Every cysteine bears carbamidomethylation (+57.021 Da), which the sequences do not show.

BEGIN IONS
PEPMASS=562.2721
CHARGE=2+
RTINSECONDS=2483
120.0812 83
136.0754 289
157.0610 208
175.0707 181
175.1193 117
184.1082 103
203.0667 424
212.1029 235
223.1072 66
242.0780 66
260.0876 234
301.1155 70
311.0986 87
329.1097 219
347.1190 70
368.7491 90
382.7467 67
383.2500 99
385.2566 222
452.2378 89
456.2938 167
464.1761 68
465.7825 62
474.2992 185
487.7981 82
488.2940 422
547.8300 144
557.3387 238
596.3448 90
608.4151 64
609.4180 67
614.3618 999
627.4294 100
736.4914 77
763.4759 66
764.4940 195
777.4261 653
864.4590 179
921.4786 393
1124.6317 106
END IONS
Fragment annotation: y1 +R (175.1193); y3 +PL (385.2566); y4 +A (456.2938); y5 +T (557.3387); y6 +G (614.3618); y7 +Y (777.4261); y8 +S (864.4590); y9 +G (921.4786); b2 +SD (203.0667); b3 +G (260.0876); b4 +S (347.1190); y9-H2O²⁺ (452.2378); b3-H2O (242.0780); b4-H2O (329.1097); a2 (175.0707); imm(Y) (136.0754)
Suggested sequence: SDGSYGTAPLR - very high, 99%
Error: -0.8 ppm
Intensity explained: 62%
Cleavages seen: 8 of 10
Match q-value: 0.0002
Protein match: Uncharacterized protein (RvY_06821-1, A0A1D1UZW5)
Organism: Ramazzottius varieornatus
Neutral mass: 1122.530 Da

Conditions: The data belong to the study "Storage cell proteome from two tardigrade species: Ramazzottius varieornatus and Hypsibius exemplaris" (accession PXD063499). Organisms in this study: Ramazzottius varieornatus and Hypsibius exemplaris. Experimental condition: material: storage cells; treatment: starved 48 h. Proteins were proteolysed with trypsin. Instrument: Orbitrap Exploris 480, HCD.